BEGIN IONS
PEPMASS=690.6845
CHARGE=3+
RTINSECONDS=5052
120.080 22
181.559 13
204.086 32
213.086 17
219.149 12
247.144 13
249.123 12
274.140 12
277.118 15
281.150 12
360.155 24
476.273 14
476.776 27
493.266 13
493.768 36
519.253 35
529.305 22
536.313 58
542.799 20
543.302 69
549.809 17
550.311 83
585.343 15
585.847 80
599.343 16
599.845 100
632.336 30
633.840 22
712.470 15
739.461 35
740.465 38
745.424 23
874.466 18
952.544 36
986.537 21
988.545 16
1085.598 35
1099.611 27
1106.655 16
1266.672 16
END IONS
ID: FEEYGKIDTIEIITDRQ
Confidence: strong
Elemental formula: C92H144N22O32
Monoisotopic mass: 2069.0317 Da
Share of listed intensity explained: 14%
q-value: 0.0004
Protein's organism: Homo sapiens
Order not fixed by the main ion series: F1-E2, E3-I10, T14-Q17
Ion assignments: 120.080 imm F, 249.123 a2, 277.118 b2, 519.253 y4, 632.336 y5, 745.424 y6, 874.466 y7

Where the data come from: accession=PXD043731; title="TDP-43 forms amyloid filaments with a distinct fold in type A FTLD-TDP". Species sampled: Homo sapiens. For digestion, chymotrypsin was used. For these measurements the instrument was Orbitrap Eclipse and fragmentation was done by HCD.